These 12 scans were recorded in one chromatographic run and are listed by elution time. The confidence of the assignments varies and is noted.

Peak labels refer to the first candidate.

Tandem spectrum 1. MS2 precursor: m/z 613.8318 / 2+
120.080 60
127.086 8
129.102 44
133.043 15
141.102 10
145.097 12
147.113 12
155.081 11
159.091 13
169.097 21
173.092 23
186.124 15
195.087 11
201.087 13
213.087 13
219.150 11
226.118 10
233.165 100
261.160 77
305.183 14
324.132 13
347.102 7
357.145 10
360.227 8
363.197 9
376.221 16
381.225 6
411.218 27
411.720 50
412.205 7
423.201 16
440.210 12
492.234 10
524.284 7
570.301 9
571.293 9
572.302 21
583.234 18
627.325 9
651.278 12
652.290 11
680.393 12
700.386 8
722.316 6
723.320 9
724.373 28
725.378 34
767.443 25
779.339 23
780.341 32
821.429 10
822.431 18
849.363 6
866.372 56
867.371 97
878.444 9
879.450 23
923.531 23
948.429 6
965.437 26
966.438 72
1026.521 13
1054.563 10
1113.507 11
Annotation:
147.11 → y1 +K
381.23 → y3 +HP
767.44 → y7
923.53 → y9 +GV
1054.56 → y10 +M
173.09 → b2 +TA
129.10 → y1-H2O
155.08 → b2-H2O
145.10 → a2
Candidate: TAMGVSSVIHPK
Estimated probability: 70%
Alternative assignments: none of these (prob. 30%)

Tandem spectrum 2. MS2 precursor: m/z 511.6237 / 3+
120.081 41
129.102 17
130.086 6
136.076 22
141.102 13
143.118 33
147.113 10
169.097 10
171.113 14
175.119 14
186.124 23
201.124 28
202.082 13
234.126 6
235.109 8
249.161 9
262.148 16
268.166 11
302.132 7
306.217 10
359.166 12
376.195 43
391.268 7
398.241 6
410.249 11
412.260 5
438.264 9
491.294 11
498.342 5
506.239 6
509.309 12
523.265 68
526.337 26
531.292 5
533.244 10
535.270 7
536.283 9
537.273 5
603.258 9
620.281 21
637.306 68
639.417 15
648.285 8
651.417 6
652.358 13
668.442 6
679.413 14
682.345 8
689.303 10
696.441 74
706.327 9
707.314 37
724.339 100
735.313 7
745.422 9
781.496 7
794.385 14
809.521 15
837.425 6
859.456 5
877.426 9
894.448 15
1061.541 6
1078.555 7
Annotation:
175.12 → y1 +R
262.15 → y2 +S
376.20 → y3 +N
523.27 → y4 +F
637.31 → y5 +N
724.34 → y6 +S
837.43 → y7 +L
894.45 → y8 +G
1078.56 → y10 +AL
171.11 → b2 +GL
526.34 → b5 +VK[+57.0215]A
639.42 → b6 +L
696.44 → b7 +G
809.52 → b8 +L
359.17 → y3-NH3
506.24 → y4-NH3
620.28 → y5-NH3
706.33 → y6-H2O
707.31 → y6-NH3
877.43 → y8-NH3
1061.54 → y10-NH3
438.26 → b4-NH3
509.31 → b5-NH3
679.41 → b7-NH3
143.12 → a2
498.34 → a5
668.44 → a7
201.12 → int(LS)
202.08 → int(SN)
120.08 → Imm-F
Candidate: GLVK[+57.0215]ALGLSNFNSR
Estimated probability: 70%
Alternative assignments: none of these (prob. 30%)

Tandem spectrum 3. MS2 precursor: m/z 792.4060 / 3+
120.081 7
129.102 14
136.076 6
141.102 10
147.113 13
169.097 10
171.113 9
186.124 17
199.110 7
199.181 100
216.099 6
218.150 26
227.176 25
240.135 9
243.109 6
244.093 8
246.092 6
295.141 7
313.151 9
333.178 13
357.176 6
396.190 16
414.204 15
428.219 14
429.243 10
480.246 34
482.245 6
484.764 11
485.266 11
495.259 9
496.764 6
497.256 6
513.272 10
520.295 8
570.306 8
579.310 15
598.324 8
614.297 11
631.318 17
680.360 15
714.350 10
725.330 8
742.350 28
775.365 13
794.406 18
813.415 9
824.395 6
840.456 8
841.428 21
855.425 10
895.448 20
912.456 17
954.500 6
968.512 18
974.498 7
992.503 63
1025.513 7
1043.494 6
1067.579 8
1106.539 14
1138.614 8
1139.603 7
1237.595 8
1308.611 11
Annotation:
147.11 → y1 +K
218.15 → y2 +A
333.18 → y3 +D
480.25 → y4 +F
579.31 → y5 +V
680.36 → y6 +T
794.41 → y7 +N
895.45 → y8 +T
992.50 → y9 +P
496.76 → y9++
1106.54 → y10 +N
1237.60 → y11 +M
1308.61 → y12 +A
227.18 → b2 +LI
840.46 → b8
968.51 → b9 +Q
484.76 → b9++
1067.58 → b10 +V
1138.61 → b11 +A
129.10 → y1-H2O
974.50 → y9-H2O
199.18 → a2
171.11 → int(IG)
216.10 → int(TN)
243.11 → int(NQ)
244.09 → int(GDA)
246.09 → int(MN)
295.14 → int(NPT-H2O)
313.15 → int(NPT)
357.18 → int(IGDA)
120.08 → Imm-F
485.27 → b9++ 13C
Candidate: LIGDAAK[+57.0215]NQVAMNPTNTVFDAK
Estimated probability: 50%
Alternative assignments: [+57.0215]-LIGDAAKNQVAMNPTNTVFDAK (prob. 15%); none of these (prob. 35%)
Localization is not certain.

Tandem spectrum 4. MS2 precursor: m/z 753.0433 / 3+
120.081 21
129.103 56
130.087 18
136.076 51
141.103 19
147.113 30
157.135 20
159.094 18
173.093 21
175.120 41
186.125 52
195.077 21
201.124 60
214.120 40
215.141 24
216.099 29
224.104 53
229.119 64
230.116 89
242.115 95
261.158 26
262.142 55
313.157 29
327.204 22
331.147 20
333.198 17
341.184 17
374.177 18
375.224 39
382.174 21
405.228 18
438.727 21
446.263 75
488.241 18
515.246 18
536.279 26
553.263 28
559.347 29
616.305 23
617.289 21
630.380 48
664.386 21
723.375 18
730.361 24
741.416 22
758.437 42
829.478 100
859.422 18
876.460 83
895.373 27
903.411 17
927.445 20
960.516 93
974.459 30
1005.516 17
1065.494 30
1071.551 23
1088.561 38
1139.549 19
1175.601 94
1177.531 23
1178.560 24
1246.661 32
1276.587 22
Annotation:
147.11 → y1 +K
261.16 → y2 +N
536.28 → y4 +FQ
664.39 → y5 +K
876.46 → y7 +PD
438.73 → y7++
1005.52 → y8 +E
230.12 → b2 +TQ
1139.55 → b9
129.10 → y1-H2O
130.09 → y1-NH3
859.42 → y7-NH3
120.08 → Imm-F
Candidate: TQVFK[+57.0215]DFSELEPDKFQNK
Estimated probability: 35%
Alternative assignments: none of these (prob. 65%)

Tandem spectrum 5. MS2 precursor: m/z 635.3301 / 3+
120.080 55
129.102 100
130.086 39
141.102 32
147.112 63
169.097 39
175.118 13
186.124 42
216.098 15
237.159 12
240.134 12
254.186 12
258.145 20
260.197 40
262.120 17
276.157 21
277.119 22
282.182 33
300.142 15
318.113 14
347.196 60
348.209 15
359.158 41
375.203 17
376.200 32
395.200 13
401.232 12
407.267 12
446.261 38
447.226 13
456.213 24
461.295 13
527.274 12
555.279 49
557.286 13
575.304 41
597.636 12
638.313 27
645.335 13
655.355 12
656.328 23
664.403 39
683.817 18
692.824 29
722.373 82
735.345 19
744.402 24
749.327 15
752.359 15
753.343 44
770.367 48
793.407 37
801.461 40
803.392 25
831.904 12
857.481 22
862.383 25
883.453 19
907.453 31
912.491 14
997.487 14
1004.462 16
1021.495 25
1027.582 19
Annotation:
147.11 → y1 +K
260.20 → y2 +L
407.27 → y3 +F
664.40 → y6 +GSL
801.46 → y7 +H
401.23 → y7++
803.39 → y14++
597.64 → y15+++ +K[+57.0215]
862.38 → b7
692.82 → b12++
129.10 → y1-H2O
130.09 → y1-NH3
912.49 → y8-NH3
282.18 → b2-NH3
141.10 → b2-H2O++
300.14 → b5-NH3++
683.82 → b12-H2O++
240.13 → int(GSL-H2O)
258.15 → int(GSL)
318.11 → int(GEM)
120.08 → Imm-F
Candidate: LK[+57.0215]GEMMDLQHGSLFLK
Estimated probability: 50%
Alternative assignments: [+57.0215]-LKGEMMDLQHGSLFLK (prob. 10%); LKGEMM[+57.0215]DLQHGSLFLK (prob. 5%); LKGEM[+57.0215]MDLQHGSLFLK (prob. 5%); none of these (prob. 30%)
Localization is not certain.

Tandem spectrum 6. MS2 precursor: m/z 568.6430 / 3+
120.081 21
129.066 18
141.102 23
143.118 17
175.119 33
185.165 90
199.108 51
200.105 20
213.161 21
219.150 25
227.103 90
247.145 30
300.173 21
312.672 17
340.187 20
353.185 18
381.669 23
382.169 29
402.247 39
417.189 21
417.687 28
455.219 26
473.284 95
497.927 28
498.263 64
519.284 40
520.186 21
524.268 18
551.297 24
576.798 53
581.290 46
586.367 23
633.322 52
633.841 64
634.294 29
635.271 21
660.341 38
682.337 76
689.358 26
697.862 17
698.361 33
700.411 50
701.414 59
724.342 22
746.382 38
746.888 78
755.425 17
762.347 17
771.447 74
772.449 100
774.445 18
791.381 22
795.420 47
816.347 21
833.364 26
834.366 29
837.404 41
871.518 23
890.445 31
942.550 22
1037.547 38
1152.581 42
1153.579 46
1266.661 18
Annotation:
175.12 → y1 +R
524.27 → y4 +MAF
581.29 → y5 +G
682.34 → y6 +T
795.42 → y7 +L
1152.58 → y10 +NGK[+58.0055]
576.80 → y10++
697.86 → y12++ +EL
746.38 → y13++ +P
497.93 → y13+++
213.16 → b2 +VI
185.17 → a2
340.19 → int(IPE)
120.08 → Imm-F
1153.58 → y10 13C
Candidate: VIPELNGK[+58.0055]LTGMAFR
Estimated probability: 70%
Alternative assignments: none of these (prob. 30%)

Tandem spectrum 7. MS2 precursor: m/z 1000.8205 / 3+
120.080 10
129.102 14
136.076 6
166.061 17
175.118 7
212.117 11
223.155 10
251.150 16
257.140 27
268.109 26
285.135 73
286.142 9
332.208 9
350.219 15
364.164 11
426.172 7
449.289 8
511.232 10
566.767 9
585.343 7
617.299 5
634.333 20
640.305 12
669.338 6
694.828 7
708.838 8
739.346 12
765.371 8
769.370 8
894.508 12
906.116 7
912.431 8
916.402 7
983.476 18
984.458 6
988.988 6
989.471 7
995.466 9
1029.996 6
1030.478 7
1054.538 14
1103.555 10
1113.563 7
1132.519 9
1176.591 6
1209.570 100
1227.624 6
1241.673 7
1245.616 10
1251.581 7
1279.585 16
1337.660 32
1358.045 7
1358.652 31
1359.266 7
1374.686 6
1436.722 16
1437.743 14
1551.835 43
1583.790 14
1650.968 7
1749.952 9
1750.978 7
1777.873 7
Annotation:
175.12 → y1 +R
634.33 → y6
765.37 → y7 +M
912.43 → y8 +F
983.48 → y9 +A
1209.57 → y11 +PE
1337.66 → y12 +K
669.34 → y12++
1436.72 → y13 +V
1583.79 → y14 +F
1777.87 → y16 +GH
988.99 → y18++ +AQ
1176.59 → y21++ +FLD
285.14 → b2 +FH
511.23 → b4 +PE
1279.59 → b11
640.31 → b11++
708.84 → b12++ +H
617.30 → y6-NH3
257.14 → a2
364.16 → int(HPE)
739.35 → int(PEHFLD)
120.08 → Imm-F
Candidate: FHPEHFLDAQGHFVKPEAFMPFSAGR selected as M+1
Estimated probability: 99%
Monoisotopic mass: 2998.4337 Da; Cleavages seen: 15 of 25; Order taken from the database: F1-H2, P3-E4, F6-D8, A9-Q10, P16-E17, P21-G25

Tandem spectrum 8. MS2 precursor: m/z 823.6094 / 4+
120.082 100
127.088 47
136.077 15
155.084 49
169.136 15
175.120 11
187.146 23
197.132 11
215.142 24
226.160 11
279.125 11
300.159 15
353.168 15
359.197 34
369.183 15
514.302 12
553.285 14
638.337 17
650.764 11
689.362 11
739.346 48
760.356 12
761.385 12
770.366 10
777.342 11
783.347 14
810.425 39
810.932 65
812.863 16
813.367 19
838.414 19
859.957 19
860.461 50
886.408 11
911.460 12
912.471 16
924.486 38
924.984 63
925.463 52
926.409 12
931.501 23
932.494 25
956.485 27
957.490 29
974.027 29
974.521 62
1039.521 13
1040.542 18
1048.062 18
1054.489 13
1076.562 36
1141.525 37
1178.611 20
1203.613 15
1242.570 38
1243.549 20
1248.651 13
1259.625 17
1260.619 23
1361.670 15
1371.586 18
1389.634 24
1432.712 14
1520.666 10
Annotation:
359.20 → y3 +PDK
553.29 → y5 +GH
739.35 → y7 +GE
838.41 → y8 +V
925.46 → y9 +S
1054.49 → y10 +E
1141.53 → y11 +S
1242.57 → y12 +T
1389.63 → y13 +F
1520.67 → y14 +M
155.08 → b2 +GP
369.18 → b4 +VD
777.34 → b15++
812.86 → b16++ +A
886.41 → b17++ +F
127.09 → a2
226.16 → a3
120.08 → Imm-F
813.37 → b16++ 13C
Candidate: GPVDGLC[+57.0215]DHSLSEEGAFMFTSESVGEGHPDK
Estimated probability: 90%
Monoisotopic mass: 3290.4132 Da; Cleavages seen: 14 of 30; Order taken from the database: G1-P2, V3-D4, G5-G15, G25-E26, G27-H28, P29-K31

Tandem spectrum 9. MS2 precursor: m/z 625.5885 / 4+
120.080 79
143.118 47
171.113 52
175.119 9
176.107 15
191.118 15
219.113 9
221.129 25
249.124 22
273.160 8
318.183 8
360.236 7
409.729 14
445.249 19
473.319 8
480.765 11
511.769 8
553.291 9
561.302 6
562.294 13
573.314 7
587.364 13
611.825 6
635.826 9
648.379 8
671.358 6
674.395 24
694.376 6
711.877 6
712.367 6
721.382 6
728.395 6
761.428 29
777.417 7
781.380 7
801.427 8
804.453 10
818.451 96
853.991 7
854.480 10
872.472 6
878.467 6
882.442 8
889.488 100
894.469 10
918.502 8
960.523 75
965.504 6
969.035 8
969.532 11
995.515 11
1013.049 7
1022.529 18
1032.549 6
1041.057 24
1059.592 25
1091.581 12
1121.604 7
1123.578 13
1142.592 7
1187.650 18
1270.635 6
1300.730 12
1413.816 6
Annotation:
175.12 → y1 +R
360.24 → y2 +K[+57.0215]
473.32 → y3 +L
587.36 → y4 +N
674.40 → y5 +S
761.43 → y6 +S
818.45 → y7 +G
409.73 → y7++
889.49 → y8 +A
445.25 → y8++
960.52 → y9 +A
480.77 → y9++
1059.59 → y10 +V
1187.65 → y11 +Q
1300.73 → y12 +I
1413.82 → y13 +L
804.45 → y15++ +GH
853.99 → y16++ +V
918.50 → y17++ +E
969.04 → y18++ +T
1041.06 → y20++ +GS
694.38 → y20+++
1091.58 → y21++ +T
171.11 → b2 +VA
318.18 → b3 +F
801.43 → y7-NH3
1032.55 → y20-NH3++
711.88 → b14-H2O++
712.37 → b14-NH3++
143.12 → a2
191.12 → int(AF-CO)
219.11 → int(AF)
221.13 → int(FT-CO)
249.12 → int(FT)
120.08 → Imm-F
969.53 → y18++ 13C
Candidate: VAFTGSTEVGHLIQVAAGSSNLK[+57.0215]R
Estimated probability: 90%
Monoisotopic mass: 2498.3241 Da; Cleavages seen: 20 of 23; Order taken from the database: V1-A2, G5-S6, G10-H11

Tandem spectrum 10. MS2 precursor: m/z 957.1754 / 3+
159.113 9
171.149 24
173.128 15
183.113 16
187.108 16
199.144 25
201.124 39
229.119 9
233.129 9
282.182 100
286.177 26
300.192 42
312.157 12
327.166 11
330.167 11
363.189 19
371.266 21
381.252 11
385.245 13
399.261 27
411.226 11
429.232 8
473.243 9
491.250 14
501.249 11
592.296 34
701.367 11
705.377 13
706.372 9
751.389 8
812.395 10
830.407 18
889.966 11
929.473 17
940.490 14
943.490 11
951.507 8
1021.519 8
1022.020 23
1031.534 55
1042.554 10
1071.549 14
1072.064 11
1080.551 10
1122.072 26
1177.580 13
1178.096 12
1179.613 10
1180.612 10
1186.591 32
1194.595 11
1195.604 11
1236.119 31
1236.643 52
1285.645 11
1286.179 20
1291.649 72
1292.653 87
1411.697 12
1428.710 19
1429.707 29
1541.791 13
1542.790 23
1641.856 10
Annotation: nothing assigned
Candidate: none found

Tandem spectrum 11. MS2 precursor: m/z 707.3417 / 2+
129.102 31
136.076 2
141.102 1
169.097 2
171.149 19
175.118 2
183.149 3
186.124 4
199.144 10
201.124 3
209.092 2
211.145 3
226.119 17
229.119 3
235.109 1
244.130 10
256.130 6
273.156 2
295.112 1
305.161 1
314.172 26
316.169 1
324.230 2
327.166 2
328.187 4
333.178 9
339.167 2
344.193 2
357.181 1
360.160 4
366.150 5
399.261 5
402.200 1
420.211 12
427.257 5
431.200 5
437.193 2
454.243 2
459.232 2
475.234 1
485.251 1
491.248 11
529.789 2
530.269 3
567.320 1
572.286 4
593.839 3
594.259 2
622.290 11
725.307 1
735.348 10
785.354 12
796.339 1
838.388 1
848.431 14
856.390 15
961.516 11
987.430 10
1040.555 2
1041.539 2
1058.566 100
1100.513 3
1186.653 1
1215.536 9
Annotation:
333.18 → y2 +K[+57.0215]E
420.21 → y3 +S
491.25 → y4 +A
622.29 → y5 +M
785.35 → y6 +Y
856.39 → y7 +A
987.43 → y8 +M
1100.51 → y9 +L
1215.54 → y10 +D
199.14 → b2 +VV
314.17 → b3 +D
427.26 → b4 +L
402.20 → y3-H2O
171.15 → a2
399.26 → a4
316.17 → int(LMA)
328.19 → int(VDL)
344.19 → int(ASK[+57.0215])
360.16 → int(DLM)
366.15 → int(MAY)
431.20 → int(DLMA)
459.23 → int(VDLM)
475.23 → int(MASK[+57.0215])
136.08 → Imm-Y
Candidate: VVDLMAYMASK[+57.0215]E
Estimated probability: 75%
Alternative assignments: none of these (prob. 25%)

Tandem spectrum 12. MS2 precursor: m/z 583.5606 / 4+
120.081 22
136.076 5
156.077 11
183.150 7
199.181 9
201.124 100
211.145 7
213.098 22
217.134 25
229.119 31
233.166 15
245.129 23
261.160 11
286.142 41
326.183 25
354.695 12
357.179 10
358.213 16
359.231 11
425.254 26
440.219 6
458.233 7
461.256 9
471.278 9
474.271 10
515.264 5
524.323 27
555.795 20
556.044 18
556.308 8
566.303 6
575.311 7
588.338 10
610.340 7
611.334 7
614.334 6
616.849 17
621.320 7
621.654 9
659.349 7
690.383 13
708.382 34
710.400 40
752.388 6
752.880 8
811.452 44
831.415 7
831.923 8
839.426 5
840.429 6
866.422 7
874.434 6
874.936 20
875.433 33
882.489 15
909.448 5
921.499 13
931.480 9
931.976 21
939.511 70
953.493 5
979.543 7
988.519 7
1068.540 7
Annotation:
474.27 → y4
611.33 → y5 +H
708.38 → y6 +P
354.70 → y6++
839.43 → y7 +M
874.43 → y15++
211.15 → b2 +IP
358.21 → b3 +F
690.38 → y6-H2O
183.15 → a2
120.08 → Imm-F
136.08 → Imm-Y
Candidate: IPFLLSGTSYK[+57.0215]DLMPHDLAR
Estimated probability: 35%
Alternative assignments: none of these (prob. 65%)

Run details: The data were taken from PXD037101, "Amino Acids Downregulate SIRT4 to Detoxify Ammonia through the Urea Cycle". The specimen is from Mus musculus. The proteins were cleaved with trypsin. Instrument = Orbitrap Fusion Lumos; fragmentation = HCD.